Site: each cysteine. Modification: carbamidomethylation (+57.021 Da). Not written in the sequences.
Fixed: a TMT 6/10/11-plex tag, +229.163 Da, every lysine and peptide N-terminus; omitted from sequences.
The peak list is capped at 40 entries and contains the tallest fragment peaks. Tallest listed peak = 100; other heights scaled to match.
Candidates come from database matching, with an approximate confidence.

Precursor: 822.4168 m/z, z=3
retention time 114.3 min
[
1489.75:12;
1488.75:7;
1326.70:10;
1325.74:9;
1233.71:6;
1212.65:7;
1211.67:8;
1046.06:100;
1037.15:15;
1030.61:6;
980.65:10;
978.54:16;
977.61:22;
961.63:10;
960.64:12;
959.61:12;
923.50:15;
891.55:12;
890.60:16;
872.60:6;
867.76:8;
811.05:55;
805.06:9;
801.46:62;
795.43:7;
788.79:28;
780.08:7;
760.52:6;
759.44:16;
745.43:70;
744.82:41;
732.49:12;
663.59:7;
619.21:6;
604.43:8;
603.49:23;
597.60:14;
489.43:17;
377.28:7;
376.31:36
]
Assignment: VDTTLSDSYNYSGTENLK
Confidence: 99%
Mods: only the fixed ones; Formula: C101[13C]8H171N23[15N]2O39; Monoisotopic mass: 2464.2375 Da; Precursor mass error: -3.6 ppm; Protein match: Zinc finger FYVE domain-containing protein 16 (ZFYVE16, Q7Z3T8); Taxon: Homo sapiens; Measured neutral mass: 2464.229 Da
Peak annotations:
[
1489.75:12 [none];
1488.75:7 [b11];
1326.70:10 [none];
1325.74:9 [b10];
1233.71:6 [none];
1212.65:7 [b9 13C];
1211.67:8 [b9];
1046.06:100 [none];
1037.15:15 [none];
1030.61:6 [b8-18];
980.65:10 [none];
978.54:16 [y7 13C];
977.61:22 [y7];
961.63:10 [none];
960.64:12 [none];
959.61:12 [y7-18];
923.50:15 [none];
891.55:12 [none];
890.60:16 [y6];
872.60:6 [y6-18];
867.76:8 [b14^2];
811.05:55 [none];
805.06:9 [none];
801.46:62 [y12-18^2];
795.43:7 [none];
788.79:28 [b12^2];
780.08:7 [none];
760.52:6 [b5 13C];
759.44:16 [b5];
745.43:70 [none];
744.82:41 [b11^2];
732.49:12 [y4];
663.59:7 [b10^2];
619.21:6 [none];
604.43:8 [y3 13C];
603.49:23 [y3];
597.60:14 [b9-18^2];
489.43:17 [y2];
377.28:7 [y1 13C];
376.31:36 [y1]
]

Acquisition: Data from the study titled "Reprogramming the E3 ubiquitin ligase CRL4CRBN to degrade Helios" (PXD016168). Sample source (organism): Homo sapiens. Enzymatic digestion was performed using trypsin. Note that the data were acquired on Orbitrap Fusion Lumos with CID fragmentation. Expect fragment mass errors of up to 0.5 m/z.